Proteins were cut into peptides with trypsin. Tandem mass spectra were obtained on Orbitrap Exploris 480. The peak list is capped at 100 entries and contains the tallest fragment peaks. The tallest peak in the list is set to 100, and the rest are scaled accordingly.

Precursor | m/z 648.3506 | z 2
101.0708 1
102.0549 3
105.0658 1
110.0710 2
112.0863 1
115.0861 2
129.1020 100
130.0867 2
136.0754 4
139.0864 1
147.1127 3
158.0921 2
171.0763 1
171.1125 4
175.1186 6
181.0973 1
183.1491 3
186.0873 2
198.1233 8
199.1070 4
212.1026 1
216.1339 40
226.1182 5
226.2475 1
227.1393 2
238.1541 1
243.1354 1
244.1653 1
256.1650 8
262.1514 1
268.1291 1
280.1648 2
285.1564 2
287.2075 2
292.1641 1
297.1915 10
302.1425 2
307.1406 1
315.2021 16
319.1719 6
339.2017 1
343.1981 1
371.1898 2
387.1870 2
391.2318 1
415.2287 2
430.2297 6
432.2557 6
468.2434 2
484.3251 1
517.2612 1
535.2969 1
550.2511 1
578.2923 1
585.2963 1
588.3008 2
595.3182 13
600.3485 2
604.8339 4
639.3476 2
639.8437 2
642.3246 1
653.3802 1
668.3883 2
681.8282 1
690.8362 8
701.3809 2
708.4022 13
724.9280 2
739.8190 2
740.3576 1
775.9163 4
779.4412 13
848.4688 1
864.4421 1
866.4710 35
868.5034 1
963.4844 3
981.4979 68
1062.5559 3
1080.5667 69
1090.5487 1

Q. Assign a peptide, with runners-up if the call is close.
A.
1. SKVDSALYLGSR, 0.99

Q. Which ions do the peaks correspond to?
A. 175.1186 [y1 +R] | 262.1514 [y2 +S] | 319.1719 [y3 +G] | 432.2557 [y4 +L] | 595.3182 [y5 +Y] | 708.4022 [y6 +L] | 779.4412 [y7 +A] | 866.4710 [y8 +S] | 981.4979 [y9 +D] | 1080.5667 [y10 +V] | 604.8339 [y11++ +K] | 216.1339 [b2 +SK] | 315.2021 [b3 +V] | 430.2297 [b4 +D] | 517.2612 [b5 +S] | 588.3008 [b6 +A] | 701.3809 [b7 +L] | 864.4421 [b8 +Y] | 158.0921 [y1-NH3] | 302.1425 [y3-NH3] | 415.2287 [y4-NH3] | 578.2923 [y5-NH3] | 848.4688 [y8-H2O] | 963.4844 [y9-H2O] | 1062.5559 [y10-H2O] | 198.1233 [b2-H2O] | 199.1070 [b2-NH3] | 297.1915 [b3-H2O] | 287.2075 [a3] | 639.3476 [prec-H2O++] | 171.1125 [int LG] | 343.1981 [int KVD] | 387.1870 [int DSAL] | 112.0863 [immonium R-NH3] | 136.0754 [immonium Y] | 639.8437 [prec-H2O++ isotope]

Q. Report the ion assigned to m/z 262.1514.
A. m/z 262.1514: y2, the last 2 residues (SR), charge 1+.

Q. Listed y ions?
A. y1, y2, y3, y4, y5, y6, y7, y8, y9, y10 and y11.